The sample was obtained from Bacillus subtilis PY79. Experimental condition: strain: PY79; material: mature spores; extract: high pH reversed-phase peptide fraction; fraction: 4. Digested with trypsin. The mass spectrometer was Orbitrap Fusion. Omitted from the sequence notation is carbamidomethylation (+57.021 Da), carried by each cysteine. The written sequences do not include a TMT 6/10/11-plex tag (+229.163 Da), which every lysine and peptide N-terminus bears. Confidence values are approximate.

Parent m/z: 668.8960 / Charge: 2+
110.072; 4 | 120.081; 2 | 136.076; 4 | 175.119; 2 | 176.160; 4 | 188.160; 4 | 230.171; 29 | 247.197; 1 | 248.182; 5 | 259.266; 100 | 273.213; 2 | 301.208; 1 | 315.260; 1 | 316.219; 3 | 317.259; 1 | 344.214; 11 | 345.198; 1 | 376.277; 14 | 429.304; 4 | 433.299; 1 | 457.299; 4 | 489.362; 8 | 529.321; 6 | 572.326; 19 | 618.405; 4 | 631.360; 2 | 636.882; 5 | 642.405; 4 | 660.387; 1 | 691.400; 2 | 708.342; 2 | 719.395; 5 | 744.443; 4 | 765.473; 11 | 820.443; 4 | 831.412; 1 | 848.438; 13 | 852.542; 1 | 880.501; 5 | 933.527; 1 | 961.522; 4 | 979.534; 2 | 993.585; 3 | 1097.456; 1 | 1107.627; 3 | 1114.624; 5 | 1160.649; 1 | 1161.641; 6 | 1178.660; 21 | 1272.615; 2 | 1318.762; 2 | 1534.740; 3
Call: NLDFELK
Estimated probability: 95%
Modifications: only the fixed ones | Elemental formula: C56[13C]8H103N11[15N]2O17 | Neutral mass: 1335.777 Da | Stretches of unproven order: none
Assigned peaks:
  230.17 intact tag
  572.33 b3
  376.28 y1
  848.44 b5
  765.47 y4
  344.21 b1
  489.36 y2
  880.50 y5
  719.40 b4
  820.44 a5
  961.52 b6
  429.30 a2
  457.30 b2
  618.41 y3
  316.22 a1
  993.59 y6
  120.08 immonium F
  691.40 a4
  933.53 a6
  831.41 b5-NH3
  660.39 parent-NH3^2